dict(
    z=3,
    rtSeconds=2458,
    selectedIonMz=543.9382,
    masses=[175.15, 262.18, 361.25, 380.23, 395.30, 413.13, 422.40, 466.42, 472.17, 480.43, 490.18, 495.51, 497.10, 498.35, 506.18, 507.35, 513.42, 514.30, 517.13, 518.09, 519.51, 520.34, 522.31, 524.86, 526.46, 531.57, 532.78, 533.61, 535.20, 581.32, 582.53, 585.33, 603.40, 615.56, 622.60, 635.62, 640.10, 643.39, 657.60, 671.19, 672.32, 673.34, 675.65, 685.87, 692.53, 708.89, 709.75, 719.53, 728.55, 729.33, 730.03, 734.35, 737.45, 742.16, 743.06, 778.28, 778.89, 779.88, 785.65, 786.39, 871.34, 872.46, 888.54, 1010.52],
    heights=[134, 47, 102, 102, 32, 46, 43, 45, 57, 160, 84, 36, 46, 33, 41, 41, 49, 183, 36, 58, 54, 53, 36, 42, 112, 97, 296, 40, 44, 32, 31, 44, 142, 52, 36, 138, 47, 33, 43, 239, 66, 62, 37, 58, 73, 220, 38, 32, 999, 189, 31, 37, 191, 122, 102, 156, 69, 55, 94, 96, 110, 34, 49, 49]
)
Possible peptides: {"(+57.02)-RAQEEAERLEADR": "likely"}
Precursor neutral mass: 1628.793 Da
Peak identities: 175.15 = y1; 361.25 = y3; 490.18 = y4; 603.40 = y5; 380.23 = y6^2+; 888.54 = y7; 480.43 = y8^2+; 708.89 = y12^2+; 413.13 = b3; 671.19 = b5; 742.16 = b6; 871.34 = b7; 635.62 = b10^2+; 728.55 = b12^2+; 585.33 = y5-18; 514.30 = b8^2+ or a4; 672.32 = b5 13C; 872.46 = b7 13C

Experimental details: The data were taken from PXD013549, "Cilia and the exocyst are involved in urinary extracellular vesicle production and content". Sample: Canis lupus familiaris. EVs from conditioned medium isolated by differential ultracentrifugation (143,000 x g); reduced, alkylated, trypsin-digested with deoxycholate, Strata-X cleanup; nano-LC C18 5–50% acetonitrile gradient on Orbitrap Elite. Experimental condition: strain: MDCK; material: extracellular vesicles from conditioned medium; medium: MEM with 5% exosome-depleted FBS; extract: ultracentrifugation pellet, tryptic digest. Protease: trypsin. Instrument of acquisition: LTQ Orbitrap Elite. MS2 resolution: low (0.5 m/z tolerance).